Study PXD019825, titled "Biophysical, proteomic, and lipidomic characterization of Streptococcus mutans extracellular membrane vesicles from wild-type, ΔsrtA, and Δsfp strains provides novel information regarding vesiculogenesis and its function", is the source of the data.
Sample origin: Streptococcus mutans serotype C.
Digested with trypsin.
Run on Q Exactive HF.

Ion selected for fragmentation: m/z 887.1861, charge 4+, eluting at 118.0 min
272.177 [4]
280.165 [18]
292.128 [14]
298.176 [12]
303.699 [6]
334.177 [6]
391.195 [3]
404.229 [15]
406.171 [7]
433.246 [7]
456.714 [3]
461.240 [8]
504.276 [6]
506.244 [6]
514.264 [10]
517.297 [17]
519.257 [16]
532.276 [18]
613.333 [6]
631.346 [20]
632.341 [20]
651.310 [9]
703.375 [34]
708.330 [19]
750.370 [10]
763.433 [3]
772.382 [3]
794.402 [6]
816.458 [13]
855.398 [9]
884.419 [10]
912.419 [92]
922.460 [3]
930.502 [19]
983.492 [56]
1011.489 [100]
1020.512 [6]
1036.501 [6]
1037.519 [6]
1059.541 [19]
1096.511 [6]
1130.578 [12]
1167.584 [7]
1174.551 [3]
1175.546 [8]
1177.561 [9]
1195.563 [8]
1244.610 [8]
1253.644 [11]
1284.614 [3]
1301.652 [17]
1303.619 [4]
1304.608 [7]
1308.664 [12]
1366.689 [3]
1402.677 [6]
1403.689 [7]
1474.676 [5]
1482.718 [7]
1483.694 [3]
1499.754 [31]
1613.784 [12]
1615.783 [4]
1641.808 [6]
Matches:
#1 RTYTEGFGVPSLYAVYQNPTGNAENIALDWAK: very strong, 99%
Modifications: none
Chemical formula: C161H237N41O50
Calculated mass: 3544.7263 Da
Share of listed intensity explained: 83%
Bond coverage: 21 of 31
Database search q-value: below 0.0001
Protein match: Ketol-acid reductoisomerase (NADP(+)) (ilvC, Q8DW43)
Location: 139-170
Order not shown by the fragments: R1-E5, P10-S11, Y13-V15, Y16-Q17, W30-K32
Annotated peaks:
404.23 y3 +WAK
519.26 y4 +D
632.34 y5 +L
703.38 y6 +A
816.46 y7 +I
930.50 y8 +N
1059.54 y9 +E
1130.58 y10 +A
1244.61 y11 +N
1301.65 y12 +G
1402.68 y13 +T
1499.75 y14 +P
750.37 y14²⁺
1613.78 y15 +N
651.31 b5
708.33 b6 +G
855.40 b7 +F
912.42 b8 +G
456.71 b8²⁺
1011.49 b9 +V
506.24 b9²⁺
1195.56 b11 +PS
1308.66 b12 +L
1641.81 b15 +YAV
1284.61 y12-NH3
1482.72 y14-NH3
1167.58 y21-NH3²⁺
1177.56 b11-H2O
884.42 a8
983.49 a9
280.17 int PSL-H2O
292.13 int YQ
298.18 int PSL
334.18 int YAV
391.20 int VYQ
406.17 int YQN
461.24 int PSLY
532.28 int PSLYA
631.35 int PSLYAV
1403.69 y13+i